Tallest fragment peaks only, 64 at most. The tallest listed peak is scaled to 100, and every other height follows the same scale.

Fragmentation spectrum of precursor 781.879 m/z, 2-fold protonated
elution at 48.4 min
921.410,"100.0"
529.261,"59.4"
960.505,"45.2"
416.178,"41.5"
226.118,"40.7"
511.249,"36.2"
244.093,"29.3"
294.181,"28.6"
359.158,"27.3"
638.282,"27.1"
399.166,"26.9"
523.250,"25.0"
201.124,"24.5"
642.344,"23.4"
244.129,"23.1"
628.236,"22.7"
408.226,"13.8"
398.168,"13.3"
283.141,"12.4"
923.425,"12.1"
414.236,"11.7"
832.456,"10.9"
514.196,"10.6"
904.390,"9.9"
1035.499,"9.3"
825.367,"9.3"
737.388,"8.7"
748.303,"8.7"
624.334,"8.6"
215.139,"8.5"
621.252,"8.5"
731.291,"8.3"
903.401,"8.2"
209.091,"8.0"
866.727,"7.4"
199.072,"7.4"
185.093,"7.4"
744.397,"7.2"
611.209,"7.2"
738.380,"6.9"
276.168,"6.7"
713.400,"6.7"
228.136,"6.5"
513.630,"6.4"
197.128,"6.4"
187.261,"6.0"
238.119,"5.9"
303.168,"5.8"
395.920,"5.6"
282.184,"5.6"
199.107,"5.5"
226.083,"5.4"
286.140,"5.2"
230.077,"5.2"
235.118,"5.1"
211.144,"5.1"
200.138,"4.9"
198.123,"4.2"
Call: IGDKDIPWDDNFK (0.99)
Chemical formula: C71H103N17O23
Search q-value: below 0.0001
Source protein: Dynein heavy chain (LMXM_33_3880, E9B5I1)
Position in protein: 3661-3673
Precursor neutral mass: 1561.743 Da
Stretches of unproven order: I1-D3, P7-W8, F12-K13
Fragment ions: 294.181 y2, 408.226 y3, 523.250 y4, 638.282 y5, 921.410 y7, 286.140 b3, 414.236 b4, 529.261 b5, 642.344 b6, 621.252 y5-NH3, 903.401 y7-H2O, 904.390 y7-NH3, 511.249 b5-H2O, 624.334 b6-H2O, 211.144 internal IP, 230.077 internal DN, 244.129 internal DK, 359.158 internal DKD, 399.166 internal PWD, 416.178 internal GDKD, 514.196 internal PWDD, 628.236 internal PWDDN

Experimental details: Sample species: Leishmania mexicana MHOM/GT/2001/U1103. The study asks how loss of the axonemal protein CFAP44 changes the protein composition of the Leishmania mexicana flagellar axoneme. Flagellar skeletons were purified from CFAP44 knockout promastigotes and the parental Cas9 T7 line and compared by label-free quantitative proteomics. Promastigotes extracted with 1% octylglucoside, then 1M NaCl; flagellar skeletons purified by sucrose gradient centrifugation; FASP tryptic digestion; LC-MS/MS on Q Exactive; label-free quantitation (SINQ). Sample conditions: strain: MHOM/GT/2001/U1103 Cas9 T7; material: flagellar skeletons (axonemes) of promastigotes; genotype: parental (Cas9 T7); extract: detergent- and salt-insoluble flagellar skeleton fraction. Cleavage enzyme: trypsin. Spectra were recorded on Q Exactive using HCD fragmentation.